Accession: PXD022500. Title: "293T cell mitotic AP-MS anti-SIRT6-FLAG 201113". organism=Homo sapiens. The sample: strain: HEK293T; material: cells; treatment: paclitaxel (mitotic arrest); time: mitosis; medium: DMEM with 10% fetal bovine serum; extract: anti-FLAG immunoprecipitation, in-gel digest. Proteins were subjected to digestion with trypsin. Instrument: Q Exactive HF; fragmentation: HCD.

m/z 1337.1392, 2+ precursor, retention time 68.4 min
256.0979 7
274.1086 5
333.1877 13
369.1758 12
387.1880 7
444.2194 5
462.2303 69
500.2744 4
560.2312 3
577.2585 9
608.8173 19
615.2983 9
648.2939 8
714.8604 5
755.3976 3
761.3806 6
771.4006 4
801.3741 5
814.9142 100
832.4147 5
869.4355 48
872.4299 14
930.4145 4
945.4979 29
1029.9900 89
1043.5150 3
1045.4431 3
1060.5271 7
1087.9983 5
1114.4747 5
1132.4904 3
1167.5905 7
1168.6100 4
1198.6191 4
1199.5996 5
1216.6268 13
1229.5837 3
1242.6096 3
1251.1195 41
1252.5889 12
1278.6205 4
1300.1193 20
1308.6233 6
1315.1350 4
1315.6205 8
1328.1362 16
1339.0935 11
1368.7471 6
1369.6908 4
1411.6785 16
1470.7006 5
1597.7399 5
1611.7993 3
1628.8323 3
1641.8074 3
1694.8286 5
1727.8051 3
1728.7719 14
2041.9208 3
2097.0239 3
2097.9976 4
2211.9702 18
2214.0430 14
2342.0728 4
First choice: D[Carbamidomethyl]TILDWEDSLPDRDLALADEASR
Est. probability: 0.55
Other candidates: [Carbamidomethyl]-DTILDWEDSLPDRDLALADEASR 0.30
Taxon: Homo sapiens; Observed mass: 2672.264 Da
Assignments, assuming the first: 333.1877 = y3; 462.2303 = y4; 577.2585 = y5; 648.2939 = y6; 761.3806 = y7; 832.4147 = y8; 945.4979 = y9; 1060.5271 = y10; 1216.6268 = y11; 608.8173 = y11^2+; 714.8604 = y13^2+; 771.4006 = y14^2+; 1628.8323 = y15; 814.9142 = y15^2+; 872.4299 = y16^2+; 1029.9900 = y18^2+; 1251.1195 = y22^2+; 387.1880 = b3; 500.2744 = b4; 615.2983 = b5; 801.3741 = b6; 930.4145 = b7; 1045.4431 = b8; 1132.4904 = b9; 1728.7719 = b14; 2097.0239 = b18; 444.2194 = y4-H2O; 560.2312 = y5-NH3; 1198.6191 = y11-H2O; 1199.5996 = y11-NH3; 1411.6785 = y13-NH3; 1611.7993 = y15-NH3; 1242.6096 = y22-NH3^2+; 369.1758 = b3-H2O; 1114.4747 = b9-H2O; 1328.1362 = prec-H2O^2+